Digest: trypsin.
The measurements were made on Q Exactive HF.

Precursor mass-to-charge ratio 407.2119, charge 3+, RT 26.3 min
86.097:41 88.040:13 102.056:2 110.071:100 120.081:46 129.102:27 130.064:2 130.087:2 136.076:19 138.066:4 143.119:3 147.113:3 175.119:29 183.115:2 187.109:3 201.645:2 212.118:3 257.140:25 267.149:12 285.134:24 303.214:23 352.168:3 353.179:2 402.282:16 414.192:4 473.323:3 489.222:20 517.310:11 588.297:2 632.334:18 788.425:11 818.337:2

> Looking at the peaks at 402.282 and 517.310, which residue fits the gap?
The gap equals 115.028 and corresponds to aspartate (D), which has a residue mass of 115.027.

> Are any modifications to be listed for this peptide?
None.

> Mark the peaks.
ion	m/z
y1	175.12
y2	303.21
y3	402.28
y3++	201.65
y4	517.31
y5	632.33
y7	788.43
b2	285.13
b4	489.22
b5	588.30
b6++	352.17
b7	818.34
b3-H2O	414.19
a2	257.14
immonium D	88.04
immonium H	110.07
immonium F	120.08

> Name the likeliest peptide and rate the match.
HFFGVDDVKR - 99%

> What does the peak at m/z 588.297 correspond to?
m/z 588.297 is due to b5, that is, the first 5 residues (HFFGV), charge 1+.

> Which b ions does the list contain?
b2, b4, b5, b6 and b7.